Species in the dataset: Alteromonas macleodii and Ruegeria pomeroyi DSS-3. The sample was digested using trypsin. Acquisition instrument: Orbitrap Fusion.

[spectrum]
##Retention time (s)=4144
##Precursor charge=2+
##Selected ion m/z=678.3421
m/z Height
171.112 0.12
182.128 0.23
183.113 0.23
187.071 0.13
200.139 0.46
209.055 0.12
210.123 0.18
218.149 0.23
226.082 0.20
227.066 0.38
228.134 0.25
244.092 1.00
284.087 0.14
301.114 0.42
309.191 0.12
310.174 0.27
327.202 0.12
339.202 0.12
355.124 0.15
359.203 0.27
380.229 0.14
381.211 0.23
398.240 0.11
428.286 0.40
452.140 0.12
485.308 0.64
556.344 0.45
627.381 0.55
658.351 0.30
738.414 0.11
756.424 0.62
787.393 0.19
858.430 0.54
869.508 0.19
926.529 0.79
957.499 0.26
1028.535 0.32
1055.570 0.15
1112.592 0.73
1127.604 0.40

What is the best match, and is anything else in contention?
1. DQGEGLEAAGPLAK: firm, 99%

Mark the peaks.
218.149 = y2, 428.286 = y4, 485.308 = y5, 556.344 = y6, 627.381 = y7, 756.424 = y8, 869.508 = y9, 926.529 = y10, 1055.570 = y11, 1112.592 = y12, 244.092 = b2, 301.114 = b3, 200.139 = y2-H2O, 738.414 = y8-H2O, 226.082 = b2-H2O, 227.066 = b2-NH3, 284.087 = b3-NH3, 171.112 = internal-GL, 187.071 = internal-GE, 339.202 = internal-AGPL

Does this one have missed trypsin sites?
Missed sites: 0.

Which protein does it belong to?
Aspartate--tRNA(Asp/Asn) ligase (aspS, Q5LUX6, Ruegeria pomeroyi), residues 363 to 376.

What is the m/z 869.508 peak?
The signal at m/z 869.508 corresponds to y9, namely the last 9 residues (LEAAGPLAK), charge 1+.